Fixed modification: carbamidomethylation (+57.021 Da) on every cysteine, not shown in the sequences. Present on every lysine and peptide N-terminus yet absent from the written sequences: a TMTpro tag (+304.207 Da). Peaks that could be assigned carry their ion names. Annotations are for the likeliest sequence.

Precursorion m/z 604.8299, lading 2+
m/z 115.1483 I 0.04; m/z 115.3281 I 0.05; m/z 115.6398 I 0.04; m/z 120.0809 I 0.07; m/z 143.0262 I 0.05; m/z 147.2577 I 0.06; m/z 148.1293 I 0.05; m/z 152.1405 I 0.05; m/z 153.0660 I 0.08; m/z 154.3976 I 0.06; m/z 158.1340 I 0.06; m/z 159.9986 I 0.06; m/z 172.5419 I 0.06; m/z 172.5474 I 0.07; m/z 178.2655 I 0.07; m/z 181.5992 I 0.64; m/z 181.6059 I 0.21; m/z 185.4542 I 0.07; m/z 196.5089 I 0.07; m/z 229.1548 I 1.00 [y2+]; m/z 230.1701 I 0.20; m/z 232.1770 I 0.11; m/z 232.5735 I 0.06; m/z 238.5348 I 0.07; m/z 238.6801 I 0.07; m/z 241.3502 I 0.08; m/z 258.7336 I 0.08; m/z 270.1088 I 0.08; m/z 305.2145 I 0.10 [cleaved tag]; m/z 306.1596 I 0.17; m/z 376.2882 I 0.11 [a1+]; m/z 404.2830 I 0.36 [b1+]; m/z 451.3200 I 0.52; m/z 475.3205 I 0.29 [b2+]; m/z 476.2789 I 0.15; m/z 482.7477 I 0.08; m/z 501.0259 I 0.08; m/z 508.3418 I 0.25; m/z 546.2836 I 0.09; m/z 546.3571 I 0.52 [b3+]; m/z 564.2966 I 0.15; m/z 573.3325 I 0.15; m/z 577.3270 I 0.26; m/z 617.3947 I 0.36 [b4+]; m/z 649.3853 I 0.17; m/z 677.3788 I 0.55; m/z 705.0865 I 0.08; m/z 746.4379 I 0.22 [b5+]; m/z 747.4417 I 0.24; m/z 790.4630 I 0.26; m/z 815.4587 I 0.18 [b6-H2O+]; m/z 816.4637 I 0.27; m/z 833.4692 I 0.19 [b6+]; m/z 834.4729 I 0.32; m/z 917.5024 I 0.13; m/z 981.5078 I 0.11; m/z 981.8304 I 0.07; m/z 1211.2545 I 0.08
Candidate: VAAAESM[Oxidation]PL - confident, 99%
Molecular formula: C46[13C]7H90N10[15N]2O17S
Calculated monoisotopic mass: 1207.6443 Da
Intensity explained: 33%
Bond coverage: 7 of 8
Organism: Mus musculus
Measured neutral mass: 1207.645 Da
Peptide ends: one end was not made by the enzyme
Order not shown by the fragments: P8-L9

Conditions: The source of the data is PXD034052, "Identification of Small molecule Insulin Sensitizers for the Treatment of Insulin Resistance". Sample species: Mus musculus. Reduction, alkylation, SP3 cleanup, trypsin/Lys-C digestion, TMTpro-16plex labelling, pooling, basic pH reverse-phase fractionation (24 fractions, 12 analysed), stage-tip desalting, LC-MS/MS on Orbitrap Eclipse. The sample: multiplex: pooled TMTpro-16plex channels of mixed experimental conditions. Cleavage enzyme: trypsin. Run on Orbitrap Eclipse, fragmented with HCD.